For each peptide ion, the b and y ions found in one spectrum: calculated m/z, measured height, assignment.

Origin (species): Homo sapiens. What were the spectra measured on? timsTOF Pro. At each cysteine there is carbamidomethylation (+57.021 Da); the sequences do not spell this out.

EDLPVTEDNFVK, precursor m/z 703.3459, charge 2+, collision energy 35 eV
852.410 → 100 <y(7)>
1160.511 → 96 <b(10)>
1048.531 → 67 <y(9)>
622.320 → 61 <y(5)>
784.372 → 49 <b(7)>
951.478 → 43 <y(8)>
1259.579 → 24 <b(11)>

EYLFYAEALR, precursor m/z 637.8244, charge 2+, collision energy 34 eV
559.320 → 100 <y(5)>
722.383 → 98 <y(6)>
787.366 → 86 <b(6)>
293.113 → 82 <b(2)>
869.452 → 74 <y(7)>
982.536 → 67 <y(8)>
488.283 → 55 <y(4)>
553.266 → 48 <b(4)>
716.329 → 32 <b(5)>
406.197 → 19 <b(3)>

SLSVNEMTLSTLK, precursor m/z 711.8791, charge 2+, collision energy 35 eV
448.277 → 100 <y(4)>
1036.534 → 97 <y(9)>
288.155 → 86 <b(3)>
561.361 → 64 <y(5)>
630.309 → 50 <b(6)>
1135.603 → 42 <y(10)>
662.408 → 39 <y(6)>
922.491 → 37 <y(8)>
793.449 → 32 <y(7)>
1222.635 → 19 <y(11)>

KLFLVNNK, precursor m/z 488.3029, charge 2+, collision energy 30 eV
734.420 → 100 <y(6)>
389.255 → 62 <b(3)>
375.199 → 51 <y(3)>
242.186 → 48 <b(2)>
829.493 → 38 <b(7)>
587.351 → 33 <y(5)>
474.267 → 29 <y(4)>
715.450 → 28 <b(6)>
601.407 → 20 <b(5)>
847.504 → 14 <y(7)>

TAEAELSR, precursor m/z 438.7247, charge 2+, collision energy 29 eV
704.357 → 100 <y(6)>
775.394 → 77 <y(7)>
575.315 → 66 <y(5)>
375.235 → 39 <y(3)>
262.151 → 27 <y(2)>
504.278 → 26 <y(4)>
302.135 → 14 <b(3)>

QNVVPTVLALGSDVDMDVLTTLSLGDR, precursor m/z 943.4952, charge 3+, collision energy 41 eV
441.246 → 100 <b(4)>
761.415 → 81 <y(7)>
922.536 → 75 <b(9)>
639.346 → 65 <b(6)>
547.283 → 64 <y(5)>
862.463 → 59 <y(8)>
1074.615 → 59 <y(10)>
851.499 → 57 <b(8)>
460.251 → 55 <y(4)>
975.547 → 46 <y(9)>
342.177 → 27 <b(3)>
1189.642 → 26 <y(11)>

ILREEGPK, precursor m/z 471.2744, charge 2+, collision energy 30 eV
698.383 → 100 <b(6)>
641.362 → 91 <b(5)>
559.272 → 75 <y(5)>
383.277 → 52 <b(3)>
301.187 → 46 <y(3)>
244.166 → 44 <y(2)>
715.373 → 42 <y(6)>
795.436 → 36 <b(7)>
512.319 → 33 <b(4)>
828.457 → 31 <y(7)>

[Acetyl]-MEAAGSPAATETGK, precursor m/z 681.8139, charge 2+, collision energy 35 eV
502.197 → 100 <b(5)>
918.453 → 100 <y(10)>
374.138 → 94 <b(3)>
774.399 → 72 <y(8)>
861.431 → 69 <y(9)>
989.490 → 29 <y(11)>

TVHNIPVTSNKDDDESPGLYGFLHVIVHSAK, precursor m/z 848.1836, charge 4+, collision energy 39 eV
452.225 → 100 <b(4)>
876.905 → 71 <b(16) 2+>
711.355 → 64 <b(13) 2+>
445.764 → 62 <y(8) 2+>
927.499 → 60 <y(17) 2+>
338.182 → 59 <b(3)>
283.158 → 59 <b(5) 2+>
753.462 → 57 <y(7)>
201.123 → 52 <b(2)>
819.462 → 51 <y(15) 2+>
953.943 → 47 <b(18) 2+>
604.351 → 46 <y(11) 2+>
502.306 → 45 <y(9) 2+>
1042.526 → 43 <y(19) 2+>
833.389 → 41 <b(15) 2+>
653.841 → 40 <b(12) 2+>
565.309 → 36 <b(5)>
1469.751 → 34 <y(27) 2+>
890.521 → 33 <y(8)>
1100.039 → 32 <y(20) 2+>
541.309 → 31 <y(5)>
1010.485 → 27 <b(19) 2+>
442.241 → 26 <y(4)>
1003.605 → 25 <y(9)>
1207.695 → 23 <y(11)>
761.430 → 22 <b(7)>
768.868 → 20 <b(14) 2+>
1063.553 → 16 <b(10)>
1150.673 → 14 <y(10)>
1483.842 → 11 <y(13)>
654.393 → 11 <y(6)>